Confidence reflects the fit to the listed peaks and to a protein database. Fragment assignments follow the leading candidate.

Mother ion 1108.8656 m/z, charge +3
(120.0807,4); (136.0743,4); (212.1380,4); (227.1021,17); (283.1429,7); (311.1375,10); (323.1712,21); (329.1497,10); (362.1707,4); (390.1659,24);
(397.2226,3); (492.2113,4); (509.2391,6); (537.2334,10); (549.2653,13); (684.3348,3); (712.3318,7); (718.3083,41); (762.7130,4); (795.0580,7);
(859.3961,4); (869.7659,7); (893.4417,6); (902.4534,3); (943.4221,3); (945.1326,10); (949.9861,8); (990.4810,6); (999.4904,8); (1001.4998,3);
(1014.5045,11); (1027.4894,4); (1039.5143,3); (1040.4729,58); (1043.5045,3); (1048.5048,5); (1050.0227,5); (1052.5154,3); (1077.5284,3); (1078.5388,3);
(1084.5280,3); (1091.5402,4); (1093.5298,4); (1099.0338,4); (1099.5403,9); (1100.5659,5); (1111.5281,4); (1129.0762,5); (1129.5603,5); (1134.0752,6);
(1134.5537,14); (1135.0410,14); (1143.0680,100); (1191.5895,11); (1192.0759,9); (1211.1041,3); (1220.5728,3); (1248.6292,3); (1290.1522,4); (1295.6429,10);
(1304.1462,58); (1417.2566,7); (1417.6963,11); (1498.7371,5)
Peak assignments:
329.1497  y2
492.2113  y3
718.3083  y5
943.4221  y7
1040.4729  y8
397.2226  b3
1027.4894  b8
893.4417  b14^2
949.9861  b15^2
1014.5045  b16^2
1143.0680  b18^2
1191.5895  b19^2
1304.1462  b21^2
1498.7371  b24^2
311.1375  y2-18
1099.0338  b17-17^2
1134.5537  b18-17^2
1295.6429  b21-17^2
227.1021  PE internal
323.1712  PPQ internal
390.1659  PEY internal
537.2334  PEYF internal
549.2653  PPQPE internal
712.3318  PPQPEY internal
120.0807  immonium F
136.0743  immonium Y
1099.5403  b17-17^2+i
Matches:
#1 WPIEC[Carbamidomethyl]EVIKENIHHIEWAPPQPEYFY | 90%
PTMs: carbamidomethylation on C5
Molecular formula: C158H218N36O42S
Mass error: -0.0 ppm
Backbone bonds with an ion: 10 of 25
Neutral mass: 3323.575 Da

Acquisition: Sample conditions: run type: standard. The data were collected using HCD fragmentation. No biological sample was used; the peptides were synthesised.